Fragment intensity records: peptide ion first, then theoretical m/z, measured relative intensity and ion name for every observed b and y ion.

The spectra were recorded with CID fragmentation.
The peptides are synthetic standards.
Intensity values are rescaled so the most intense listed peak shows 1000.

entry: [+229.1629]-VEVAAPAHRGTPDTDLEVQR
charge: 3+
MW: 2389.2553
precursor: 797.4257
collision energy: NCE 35
m/z (Th);rel. int.;Ion
303.178;17;y2+
329.239;119;b1+
402.246;153;y3+
430.727;34;y7++
458.281;186;b2+
488.241;34;y8++
502.790;34;b8++
531.289;34;y4+
536.767;34;y9++
557.350;119;b3+
580.841;169;b9++
587.291;17;y10++
609.351;17;b10++
615.802;17;y11++
628.387;136;b4+
644.373;729;y5+
659.875;102;b11++
693.852;68;y12++
699.424;237;b5+
708.401;119;b12++
759.400;68;y6+
762.382;220;y13++
765.915;949;b13++
816.439;51;b14++
846.427;153;y15++
860.447;491;y7+
867.514;85;b7+
873.952;1000;b15++
881.945;102;y16++
917.464;186;y17++
930.494;68;b16++
966.998;203;y18++
975.474;51;y8+
995.016;356;b17++
1004.573;68;b8+
1031.519;356;y19++
1044.550;169;b18++
1072.527;203;y9+
1108.579;220;b19++
1173.575;17;y10+
1230.596;119;y11+

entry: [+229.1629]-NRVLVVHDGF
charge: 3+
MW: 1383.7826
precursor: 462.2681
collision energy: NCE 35
m/z (Th);rel. int.;Ion
166.086;182;y1+
223.108;121;y2+
250.661;91;b2++
338.135;91;y3+
356.737;61;b4++
406.271;212;b5++
455.805;545;b6++
475.194;61;y4+
524.335;1000;b7++
574.262;61;y5+
581.848;515;b8++
610.359;273;b9++
811.535;61;b5+
910.604;121;b6+

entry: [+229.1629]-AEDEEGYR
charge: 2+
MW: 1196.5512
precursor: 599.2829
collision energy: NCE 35
m/z (Th);rel. int.;Ion
175.119;50;y1+
301.207;60;b1+
338.182;20;y2+
395.204;500;y3+
430.250;140;b2+
524.246;360;y4+
545.277;1000;b3+
653.289;790;y5+
674.319;390;b4+
768.316;110;y6+
803.362;490;b5+
860.383;220;b6+
897.358;70;y7+
1023.447;200;b7+

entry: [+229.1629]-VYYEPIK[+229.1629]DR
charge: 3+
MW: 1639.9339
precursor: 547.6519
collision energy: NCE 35
m/z (Th);rel. int.;Ion
175.119;90;y1+
329.239;30;b1+
429.274;1000;y5++
492.302;40;b2+
575.327;20;y7++
655.365;50;b3+
656.859;70;y8++
676.405;40;b7++
733.918;810;b8++
784.408;370;b4+
857.541;10;y5+

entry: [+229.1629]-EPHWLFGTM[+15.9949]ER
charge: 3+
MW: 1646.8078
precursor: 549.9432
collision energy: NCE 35
m/z (Th);rel. int.;Ion
175.119;20;y1+
297.166;260;b3++
304.162;10;y2+
359.213;480;b1+
378.671;30;y6++
390.206;830;b4++
435.213;10;y7++
446.748;670;b5++
451.197;20;y3+
456.266;40;b2+
520.282;380;b6++
528.253;730;y8++
593.324;940;b3+
596.782;40;y9++
609.266;430;y5+
645.308;600;y10++
672.834;20;b9++
737.355;50;b10++
756.334;1000;y6+
779.404;20;b4+
869.419;370;y7+
892.488;10;b5+
1055.498;100;y8+

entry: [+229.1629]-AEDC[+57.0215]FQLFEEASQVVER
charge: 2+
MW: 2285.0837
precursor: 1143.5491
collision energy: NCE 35
m/z (Th);rel. int.;Ion
403.230;60;y3+
430.250;180;b2+
459.238;20;y8++
502.298;60;y4+
545.277;960;b3+
630.357;60;y5+
705.307;200;b4+
717.389;170;y6+
788.426;500;y7+
852.376;220;b5+
917.469;440;y8+
980.435;650;b6+
1046.511;380;y9+
1093.519;670;b7+
1193.580;600;y10+
1240.587;410;b8+
1306.664;400;y11+
1369.630;370;b9+
1434.722;190;y12+
1498.672;380;b10+
1569.709;140;b11+
1581.791;190;y13+
1656.741;50;b12+
1741.821;1000;y14+
1784.800;50;b13+
1856.848;210;y15+
1883.868;60;b14+
1982.937;80;b15+
1985.891;80;y16+

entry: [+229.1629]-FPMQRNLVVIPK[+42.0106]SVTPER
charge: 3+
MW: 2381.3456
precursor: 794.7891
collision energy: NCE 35
m/z (Th);rel. int.;Ion
344.685;10;y6++
377.239;170;b1+
401.214;60;y3+
429.738;10;y7++
445.249;80;b5++
474.291;20;b2+
478.264;170;y8++
502.262;130;y4+
534.806;30;y9++
558.813;170;b7++
584.340;20;y10++
601.330;50;y5+
605.332;70;b3+
608.347;440;b8++
633.874;30;y11++
657.881;490;b9++
688.362;190;y6+
690.417;30;y12++
714.423;750;b10++
733.390;90;b4+
747.438;50;y13++
762.950;210;b11++
825.489;20;y14++
848.003;80;b12++
858.468;80;y7+
889.492;50;b5+
891.518;90;b13++
941.053;60;b14++
955.038;40;y16++
955.521;850;y8+
991.577;70;b15++
1003.534;1000;b6+
1068.605;210;y9+
1104.624;240;b17++
1116.619;40;b7+
1167.673;140;y10+
1215.687;40;b8+
1266.742;40;y11+
1314.755;50;b9+
1379.826;20;y12+
1427.839;120;b10+
1493.869;30;y13+